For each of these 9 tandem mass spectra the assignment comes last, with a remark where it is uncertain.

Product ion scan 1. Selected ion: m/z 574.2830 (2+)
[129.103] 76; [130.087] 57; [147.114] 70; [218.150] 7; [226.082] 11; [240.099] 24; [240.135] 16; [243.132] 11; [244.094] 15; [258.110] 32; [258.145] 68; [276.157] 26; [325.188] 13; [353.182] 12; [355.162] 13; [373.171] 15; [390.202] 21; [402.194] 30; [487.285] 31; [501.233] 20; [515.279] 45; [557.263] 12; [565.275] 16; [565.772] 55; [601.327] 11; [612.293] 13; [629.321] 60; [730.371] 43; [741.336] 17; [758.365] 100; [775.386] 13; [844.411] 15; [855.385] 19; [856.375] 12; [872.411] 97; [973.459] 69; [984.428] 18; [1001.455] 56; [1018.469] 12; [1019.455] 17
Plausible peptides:
1. RMNLNENEK (confidence 99%)
PTMs: none | Error: +5.5 ppm | Bonds covered: 6 of 8 | Order not shown by the fragments: R1-N3
Labelled peaks:
ion	m/z
y1 +K	147.11
y2 +E	276.16
y3 +N	390.20
b3 +RMN	402.19
b4 +L	515.28
b4++	258.15
b5 +N	629.32
b6 +E	758.37
b7 +N	872.41
b8 +E	1001.46
b8++	501.23
y1-H2O	129.10
y1-NH3	130.09
y3-NH3	373.17
y8-H2O	973.46
b5-NH3	612.29
b6-NH3	741.34
b7-NH3	855.39
b8-NH3	984.43
a4	487.29
a5	601.33
a6	730.37
a7	844.41
p-H2O++	565.28
p-NH3++	565.77
int NE-H2O	226.08
int NE	244.09

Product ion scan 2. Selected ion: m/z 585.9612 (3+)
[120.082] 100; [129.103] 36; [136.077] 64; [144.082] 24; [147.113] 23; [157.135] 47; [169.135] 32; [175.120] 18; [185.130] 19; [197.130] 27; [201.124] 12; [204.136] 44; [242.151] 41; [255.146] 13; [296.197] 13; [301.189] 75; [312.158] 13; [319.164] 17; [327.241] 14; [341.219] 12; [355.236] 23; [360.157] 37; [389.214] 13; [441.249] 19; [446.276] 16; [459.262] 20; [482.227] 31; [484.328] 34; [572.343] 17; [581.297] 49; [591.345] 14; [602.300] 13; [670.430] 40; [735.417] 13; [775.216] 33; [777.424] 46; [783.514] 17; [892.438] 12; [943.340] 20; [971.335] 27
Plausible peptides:
1. AIFGSGSPFDPVVYDGK (confidence 98%)
PTMs: none | Error: +5.8 ppm | Bonds covered: 8 of 16 | Source protein: NADP-dependent malic enzyme 2 (NADP-ME2, Q9LYG3) | Location: 464-480 | Order not shown by the fragments: A1-I2, F3-F9, P11-V12
Labelled peaks:
ion	m/z
y1 +K	147.11
y2 +G	204.14
y3 +D	319.16
y4 +Y	482.23
y5 +V	581.30
y7 +PV	777.42
y8 +D	892.44
b2 +AI	185.13
y1-H2O	129.10
b7-H2O	602.30
a2	157.14
int PV-CO	169.14
int PV	197.13
int PVV	296.20
int DPV	312.16
int PFD	360.16
int PVVY	459.26
immonium F	120.08
immonium Y	136.08

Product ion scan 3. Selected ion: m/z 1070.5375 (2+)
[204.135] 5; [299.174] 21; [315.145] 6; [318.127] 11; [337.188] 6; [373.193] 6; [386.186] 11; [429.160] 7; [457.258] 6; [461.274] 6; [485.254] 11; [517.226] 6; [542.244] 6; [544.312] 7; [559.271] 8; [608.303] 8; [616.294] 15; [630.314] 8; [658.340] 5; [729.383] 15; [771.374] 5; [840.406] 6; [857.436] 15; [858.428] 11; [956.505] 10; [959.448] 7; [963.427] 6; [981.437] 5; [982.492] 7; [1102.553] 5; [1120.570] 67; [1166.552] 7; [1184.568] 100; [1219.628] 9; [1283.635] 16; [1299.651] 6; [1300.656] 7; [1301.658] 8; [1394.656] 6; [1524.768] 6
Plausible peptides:
1. VAQWMLQVPGATSYM[Oxidation]GSIGK (confidence 99%)
PTMs: oxidation on M15 | Error: +5.2 ppm | Bonds covered: 11 of 19 | Order not shown by the fragments: V1-Q3, P9-A11, T12-S13, G16-I18, G19-K20
Labelled peaks:
ion	m/z
y2 +GK	204.14
y5 +GSI	461.27
y6 +M[Oxidation]	608.30
y7 +Y	771.37
y9 +TS	959.45
y12 +PGA	1184.57
y13 +V	1283.64
y15 +LQ	1524.77
b3 +VAQ	299.17
b4 +W	485.25
b5 +M	616.29
b6 +L	729.38
b7 +Q	857.44
b8 +V	956.51
y6-CH4SO	544.31
y12-CH4SO	1120.57
y12-H2O	1166.55
y14-NH3	1394.66
b7-NH3	840.41
a4	457.26
int QW	315.15
int WM	318.13
int MLQ	373.19
int AQW	386.19
int AQWM	517.23
int QWML	559.27

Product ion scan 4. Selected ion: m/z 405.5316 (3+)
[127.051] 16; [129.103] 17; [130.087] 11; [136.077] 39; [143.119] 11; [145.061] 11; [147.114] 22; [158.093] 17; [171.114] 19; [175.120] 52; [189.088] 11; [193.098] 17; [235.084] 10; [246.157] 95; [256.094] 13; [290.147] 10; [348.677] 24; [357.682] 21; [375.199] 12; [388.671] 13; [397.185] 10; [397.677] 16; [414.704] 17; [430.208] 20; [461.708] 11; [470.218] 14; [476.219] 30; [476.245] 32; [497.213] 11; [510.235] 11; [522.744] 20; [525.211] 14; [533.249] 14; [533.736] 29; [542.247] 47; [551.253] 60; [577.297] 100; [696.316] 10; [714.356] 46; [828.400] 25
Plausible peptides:
1. LGSENHTTEAR (confidence 99%)
PTMs: none | Error: +3.5 ppm | Bonds covered: 9 of 10 | Order not shown by the fragments: S3-E4
Labelled peaks:
ion	m/z
y1 +R	175.12
y2 +A	246.16
y3 +E	375.20
y4 +T	476.25
y5 +T	577.30
y6 +H	714.36
y6++	357.68
y7 +N	828.40
y7++	414.70
y9++ +SE	522.74
y10++ +G	551.25
b2 +LG	171.11
y1-NH3	158.09
y6-H2O++	348.68
y8-H2O++	470.22
y10-H2O++	542.25
b9-H2O++	476.22
a2	143.12
int GS-H2O	127.05
int GS	145.06

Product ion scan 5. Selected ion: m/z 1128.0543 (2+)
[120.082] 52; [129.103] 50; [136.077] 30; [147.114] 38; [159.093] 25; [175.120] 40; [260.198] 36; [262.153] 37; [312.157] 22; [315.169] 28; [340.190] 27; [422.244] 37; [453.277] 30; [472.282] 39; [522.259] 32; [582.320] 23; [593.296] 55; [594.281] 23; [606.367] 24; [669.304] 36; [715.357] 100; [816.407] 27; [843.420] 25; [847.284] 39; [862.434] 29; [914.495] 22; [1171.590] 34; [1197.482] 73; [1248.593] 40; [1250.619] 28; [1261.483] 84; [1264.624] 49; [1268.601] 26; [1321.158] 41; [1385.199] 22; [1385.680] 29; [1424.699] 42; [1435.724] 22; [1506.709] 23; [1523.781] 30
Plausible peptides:
1. [Gln->pyro-Glu]-QWGSQLHTFC[Carbamidomethyl]IGLQGSPDLK (confidence 90%)
PTMs: cyclisation to pyroglutamate on the N-terminus and carbamidomethylation on C10 | Error: +4.4 ppm | Bonds covered: 5 of 19 | Order not shown by the fragments: Q1-H7, T8-I11, G12-S16, P17-D18
Labelled peaks:
ion	m/z
y1 +K	147.11
y2 +L	260.20
y4 +PD	472.28
y9	914.50
y13	1435.72
y1-H2O	129.10
immonium F	120.08
immonium W	159.09

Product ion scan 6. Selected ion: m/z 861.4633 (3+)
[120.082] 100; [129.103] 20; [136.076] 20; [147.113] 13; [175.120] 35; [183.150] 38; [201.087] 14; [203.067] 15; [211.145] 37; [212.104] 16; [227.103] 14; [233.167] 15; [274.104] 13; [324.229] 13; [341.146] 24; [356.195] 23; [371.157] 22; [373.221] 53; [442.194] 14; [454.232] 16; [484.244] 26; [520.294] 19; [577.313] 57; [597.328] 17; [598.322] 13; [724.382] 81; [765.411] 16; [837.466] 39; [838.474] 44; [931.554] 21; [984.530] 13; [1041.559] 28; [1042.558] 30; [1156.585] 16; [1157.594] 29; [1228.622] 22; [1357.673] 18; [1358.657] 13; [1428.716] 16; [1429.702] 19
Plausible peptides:
1. AEVGPETNVLVMGAGPIGLVTM[Oxidation]LAAR (confidence 30%)
2. AEVGPETNVLVM[Oxidation]GAGPIGLVTMLAAR (confidence 15%)
3. PLLYVYIGHEEGGQLTEPVRRR (confidence 10%)
Labelled peaks for the first candidate:
ion	m/z
y1 +R	175.12
y5	577.31
b2 +AE	201.09
b5 +VGP	454.23

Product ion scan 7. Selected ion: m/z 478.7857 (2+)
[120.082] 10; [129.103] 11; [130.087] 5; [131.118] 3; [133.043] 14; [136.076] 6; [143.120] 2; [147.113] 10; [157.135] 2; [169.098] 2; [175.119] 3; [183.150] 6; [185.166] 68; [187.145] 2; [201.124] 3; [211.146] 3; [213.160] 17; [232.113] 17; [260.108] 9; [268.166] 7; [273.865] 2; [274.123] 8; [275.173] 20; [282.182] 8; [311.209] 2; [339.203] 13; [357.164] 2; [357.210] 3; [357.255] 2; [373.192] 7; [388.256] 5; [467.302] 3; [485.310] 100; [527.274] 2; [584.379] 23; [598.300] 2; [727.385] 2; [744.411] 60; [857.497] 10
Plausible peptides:
1. VLC[Carbamidomethyl]VPLGAK (confidence 99%)
PTMs: carbamidomethylation on C3 | Error: +4.6 ppm | Bonds covered: 7 of 8 | Order not shown by the fragments: G7-A8
Labelled peaks:
ion	m/z
y1 +K	147.11
y3 +GA	275.17
y4 +L	388.26
y5 +P	485.31
y6 +V	584.38
y7 +C[Carbamidomethyl]	744.41
y8 +L	857.50
b2 +VL	213.16
b3 +C[Carbamidomethyl]	373.19
y1-H2O	129.10
y1-NH3	130.09
y2-NH3	201.12
y7-NH3	727.39
a2	185.17
int PL-CO	183.15
int PL	211.15
int C[Carbamidomethyl]V-CO	232.11
int C[Carbamidomethyl]V	260.11
int PLG	268.17
int LC[Carbamidomethyl]	274.12
int PLGA	339.20
immonium C(cam)	133.04

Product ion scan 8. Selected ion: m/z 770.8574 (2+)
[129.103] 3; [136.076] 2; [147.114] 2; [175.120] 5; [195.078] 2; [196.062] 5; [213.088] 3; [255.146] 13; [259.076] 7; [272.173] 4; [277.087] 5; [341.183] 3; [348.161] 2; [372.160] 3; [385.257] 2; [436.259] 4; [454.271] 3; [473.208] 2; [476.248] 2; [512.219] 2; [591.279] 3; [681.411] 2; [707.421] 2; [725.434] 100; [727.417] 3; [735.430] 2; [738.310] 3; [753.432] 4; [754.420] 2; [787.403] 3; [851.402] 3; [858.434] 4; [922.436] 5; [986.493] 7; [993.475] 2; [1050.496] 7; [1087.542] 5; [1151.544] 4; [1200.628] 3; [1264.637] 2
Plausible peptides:
1. EM[Oxidation]LTGAALM[Oxidation]DEATR (confidence 99%)
PTMs: oxidation on M2 and oxidation on M9 | Error: +6.1 ppm | Bonds covered: 10 of 13 | Order not shown by the fragments: E1-M2, E11-T13
Labelled peaks:
ion	m/z
y1 +R	175.12
y4 +EAT	476.25
y5 +D	591.28
y6 +M[Oxidation]	738.31
y7 +L	851.40
y8 +A	922.44
y9 +A	993.48
y10 +G	1050.50
y11 +T	1151.54
y12 +L	1264.64
b2 +EM[Oxidation]	277.09
y7-CH4SO	787.40
y8-CH4SO	858.43
y10-CH4SO	986.49
y11-CH4SO	1087.54
y12-CH4SO	1200.63
b2-CH4SO	213.09
b2-H2O	259.08
b3-H2O	372.16
b4-H2O	473.21

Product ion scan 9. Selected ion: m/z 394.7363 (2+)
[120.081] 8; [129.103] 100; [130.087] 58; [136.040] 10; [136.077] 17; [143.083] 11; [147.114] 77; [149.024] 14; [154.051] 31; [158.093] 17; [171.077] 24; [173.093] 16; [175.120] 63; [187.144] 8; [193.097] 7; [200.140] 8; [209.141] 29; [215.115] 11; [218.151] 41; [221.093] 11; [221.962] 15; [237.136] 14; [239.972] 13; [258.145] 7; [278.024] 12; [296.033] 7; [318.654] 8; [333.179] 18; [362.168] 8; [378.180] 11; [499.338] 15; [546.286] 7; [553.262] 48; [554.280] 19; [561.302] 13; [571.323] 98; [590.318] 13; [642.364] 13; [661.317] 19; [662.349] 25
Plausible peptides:
1. RIVSDAK (confidence 85%)
PTMs: none | Error: +3.6 ppm | Bonds covered: 3 of 6 | Order not shown by the fragments: R1-S4
Labelled peaks:
ion	m/z
y1 +K	147.11
y2 +A	218.15
y3 +D	333.18
b5	571.32
b6 +A	642.36
y1-H2O	129.10
y1-NH3	130.09
y2-H2O	200.14

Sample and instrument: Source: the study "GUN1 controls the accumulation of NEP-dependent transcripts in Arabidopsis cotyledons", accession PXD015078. Species sampled: Arabidopsis thaliana. Digestion enzyme: trypsin. Measurements were performed with Q Exactive as the instrument.